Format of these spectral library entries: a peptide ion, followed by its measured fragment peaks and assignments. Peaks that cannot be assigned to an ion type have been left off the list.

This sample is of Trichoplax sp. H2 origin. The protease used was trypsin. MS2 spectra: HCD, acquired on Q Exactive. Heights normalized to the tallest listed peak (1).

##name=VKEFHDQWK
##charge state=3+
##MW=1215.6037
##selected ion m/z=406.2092
- 129.102 = 1.000 <y1-H2O>
- 110.072 = 0.612 <immonium H>
- 84.081 = 0.563 <immonium K-NH3>
- 120.081 = 0.364 <immonium F>
- 147.113 = 0.187 <y1>
- 130.086 = 0.187 <y1-NH3>
- 357.172 = 0.117 <y5²⁺>
- 84.045 = 0.101 <immonium E-H2O>
- 333.191 = 0.096 <y2>
- 486.223 = 0.073 <y7-H2O²⁺>
- 159.092 = 0.072 <immonium W>
- 860.410 = 0.066 <y6>
- 559.275 = 0.029 <y8²⁺>
- 102.056 = 0.027 <immonium E>
$$$$
Certainty: firm, 98%

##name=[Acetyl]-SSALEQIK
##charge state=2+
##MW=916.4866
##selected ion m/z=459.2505
- 630.380 = 1.000 <y5>
- 86.097 = 0.869 <immonium L/I>
- 131.081 = 0.805 <SA-CO internal>
- 517.297 = 0.777 <y4>
- 199.071 = 0.756 <b2-H2O>
- 147.112 = 0.732 <y1>
- 270.108 = 0.616 <b3-H2O>
- 159.076 = 0.473 <SA internal>
- 288.119 = 0.447 <b3>
- 130.086 = 0.407 <y1-NH3>
- 130.050 = 0.385 <b1>
- 129.102 = 0.351 <y1-H2O>
- 371.191 = 0.348 <LEQ internal>
- 388.253 = 0.305 <y3>
- 260.197 = 0.303 <y2>
- 102.055 = 0.277 <a1>
- 258.108 = 0.272 <EQ internal>
- 84.081 = 0.257 <immonium K-NH3>
- 499.285 = 0.248 <y4-H2O>
- 101.071 = 0.202 <immonium Q>
- 157.133 = 0.180 <AL-CO internal>
- 370.244 = 0.169 <y3-H2O>
- 371.230 = 0.164 <y3-NH3>
- 701.417 = 0.163 <y6>
- 243.134 = 0.156 <LE internal>
- 185.128 = 0.095 <AL internal>
- 84.045 = 0.082 <immonium E-H2O>
- 401.203 = 0.079 <b4>
$$$$
Certainty: firm, 99%

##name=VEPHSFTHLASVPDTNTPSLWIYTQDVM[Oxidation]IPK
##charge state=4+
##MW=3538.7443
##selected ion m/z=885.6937
- 244.165 = 1.000 <y2>
- 1110.546 = 0.694 <y9>
- 947.485 = 0.373 <y8>
- 1305.650 = 0.366 <b12>
- 1287.644 = 0.351 <b12-H2O>
- 917.435 = 0.327 <b17²⁺>
- 594.792 = 0.309 <b11-H2O²⁺>
- 1223.631 = 0.274 <y10>
- 846.434 = 0.247 <y7>
- 718.378 = 0.229 <y6>
- 529.225 = 0.203 <PDTNT internal>
- 1048.514 = 0.193 <b9>
- 428.174 = 0.184 <PDTN internal>
- 357.249 = 0.180 <y3>
- 1066.024 = 0.163 <b20²⁺>
- 1000.475 = 0.143 <b19-H2O²⁺>
- 504.283 = 0.141 <y4>
- 524.762 = 0.140 <b9²⁺>
- 560.281 = 0.139 <b10²⁺>
- 272.175 = 0.137 <LW-CO internal>
- 1410.714 = 0.132 <y11 iso1>
- 603.797 = 0.132 <b11²⁺>
- 866.920 = 0.132 <b16²⁺>
- 300.169 = 0.128 <LW internal>
- 1409.705 = 0.125 <y11>
- 908.431 = 0.118 <b17-H2O²⁺>
$$$$
Certainty: firm, 99%

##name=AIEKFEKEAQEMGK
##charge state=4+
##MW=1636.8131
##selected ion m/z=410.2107
- 129.102 = 1.000 <y1-H2O>
- 157.133 = 0.854 <a2>
- 204.134 = 0.325 <y2>
- 240.134 = 0.268 <EK-H2O internal>
- 120.081 = 0.250 <immonium F>
- 598.785 = 0.188 <y10²⁺>
- 335.174 = 0.170 <y3>
- 663.313 = 0.138 <y6>
- 147.113 = 0.134 <y1>
- 130.086 = 0.132 <y1-NH3>
- 215.139 = 0.114 <IE-CO internal>
- 516.245 = 0.104 <y9-H2O²⁺>
- 185.128 = 0.104 <b2>
- 186.123 = 0.087 <y2-H2O>
- 662.829 = 0.086 <y11²⁺>
- 792.349 = 0.083 <y7>
- 464.216 = 0.074 <y4>
- 249.123 = 0.072 <FE-CO internal>
- 446.208 = 0.070 <y4-H2O>
- 460.728 = 0.069 <y8²⁺>
- 575.248 = 0.064 <y5-NH3>
- 590.271 = 0.048 <y10-NH3²⁺>
- 243.133 = 0.043 <IE internal>
- 277.117 = 0.041 <FE internal>
- 405.212 = 0.040 <EKF internal>
- 187.107 = 0.036 <y2-NH3>
- 534.257 = 0.036 <EKFE internal>
- 258.145 = 0.035 <EK internal>
- 589.781 = 0.034 <y10-H2O²⁺>
- 727.357 = 0.034 <y12²⁺>
- 718.351 = 0.033 <y12-H2O²⁺>
$$$$
Certainty: firm, 99%

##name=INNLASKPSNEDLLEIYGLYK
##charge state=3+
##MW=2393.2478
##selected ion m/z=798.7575
- 228.135 = 1.000 <b2>
- 342.177 = 0.894 <b3>
- 885.474 = 0.575 <y7>
- 199.180 = 0.476 <LL-CO internal>
- 643.342 = 0.457 <y5>
- 998.556 = 0.457 <y8>
- 1653.835 = 0.442 <y14>
- 756.427 = 0.425 <y6>
- 310.176 = 0.424 <y2>
- 227.175 = 0.415 <LL internal>
- 970.500 = 0.393 <y17²⁺>
- 480.280 = 0.388 <y4>
- 200.139 = 0.379 <a2>
- 211.107 = 0.200 <b2-NH3>
- 325.149 = 0.169 <b3-NH3>
- 216.135 = 0.150 <SK internal>
- 229.093 = 0.138 <NN internal>
- 243.133 = 0.134 <LE internal>
- 244.093 = 0.128 <NE internal>
- 1226.653 = 0.127 <y10>
- 1111.642 = 0.124 <y9>
- 334.174 = 0.112 <IYG internal>
$$$$
Certainty: firm, 99%